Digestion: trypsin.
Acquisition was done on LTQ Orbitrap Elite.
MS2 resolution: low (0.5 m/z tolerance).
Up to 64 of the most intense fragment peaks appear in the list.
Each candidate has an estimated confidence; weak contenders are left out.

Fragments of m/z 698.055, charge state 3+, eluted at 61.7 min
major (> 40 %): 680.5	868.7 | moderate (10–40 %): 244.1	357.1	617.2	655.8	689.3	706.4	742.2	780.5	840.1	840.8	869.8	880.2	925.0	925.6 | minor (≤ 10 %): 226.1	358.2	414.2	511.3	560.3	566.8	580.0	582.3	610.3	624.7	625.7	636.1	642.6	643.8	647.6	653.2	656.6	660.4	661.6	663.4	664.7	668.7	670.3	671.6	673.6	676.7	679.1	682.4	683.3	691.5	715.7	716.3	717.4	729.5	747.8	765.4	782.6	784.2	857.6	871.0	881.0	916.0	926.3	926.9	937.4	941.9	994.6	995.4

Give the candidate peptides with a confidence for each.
{"NEIGPVATPDKIQFAPGLPK": "secure, 99%"}

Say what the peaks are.
ion	m/z
y2 or b2	244.1
b3 or y3	357.1
y6	582.3
b6	610.3
y18(3+)	617.2
y12(2+)	655.8
b13(2+)	682.4
y13(2+)	706.4
y7	729.5
y14(2+)	742.2
b16(2+) or y16(2+)	840.1
y17(2+) or b17(2+)	868.7
b18(2+) or y18(2+)	925.0